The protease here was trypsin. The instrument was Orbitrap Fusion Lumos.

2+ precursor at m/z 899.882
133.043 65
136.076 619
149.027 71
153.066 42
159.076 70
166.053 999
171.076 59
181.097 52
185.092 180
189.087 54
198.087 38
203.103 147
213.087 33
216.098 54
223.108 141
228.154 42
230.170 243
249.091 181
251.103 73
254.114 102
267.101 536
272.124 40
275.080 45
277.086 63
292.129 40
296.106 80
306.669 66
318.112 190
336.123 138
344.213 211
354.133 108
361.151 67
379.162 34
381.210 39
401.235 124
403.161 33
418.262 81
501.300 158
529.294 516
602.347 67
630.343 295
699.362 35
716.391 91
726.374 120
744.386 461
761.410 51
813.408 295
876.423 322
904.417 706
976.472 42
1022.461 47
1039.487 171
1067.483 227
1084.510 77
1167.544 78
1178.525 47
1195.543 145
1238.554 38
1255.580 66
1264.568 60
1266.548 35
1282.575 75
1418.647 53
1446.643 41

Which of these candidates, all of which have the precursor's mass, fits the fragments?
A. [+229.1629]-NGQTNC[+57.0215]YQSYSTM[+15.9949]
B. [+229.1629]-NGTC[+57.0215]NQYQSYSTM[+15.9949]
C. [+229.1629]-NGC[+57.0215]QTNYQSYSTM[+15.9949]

Answer: A
Matched b and y ions: 12 for A, 9 for B and 9 for C.

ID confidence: 99%
Fragment ions: y1+ = 166.05; y2+ = 267.10; y3+ = 354.13; b1+ = 344.21; b2+ = 401.24; b3+ = 529.29; b4+ = 630.34; b5+ = 744.39; b6+ = 904.42; b7+ = 1067.48; b8+ = 1195.54; b9+ = 1282.58; y2-CH4SO+ = 203.10; y2-H2O+ = 249.09; y3-H2O+ = 336.12; b5-H2O+ = 726.37; b8-NH3+ = 1178.53; b9-H2O+ = 1264.57; a3+ = 501.30; a4+ = 602.35; a5+ = 716.39; a6+ = 876.42; a7+ = 1039.49; a8+ = 1167.54; int(ST-H2O) = 171.08; int(ST) = 189.09; int(TN-H2O) = 198.09; int(TN) = 216.10; int(SY-CO) = 223.11; int(SY) = 251.10; int(NC[+57.0215]) = 275.08; int(YQ) = 292.13; int(YQS-H2O) = 361.15; int(YQS) = 379.16; C(cam) immonium = 133.04; Y immonium = 136.08; tag ion = 230.17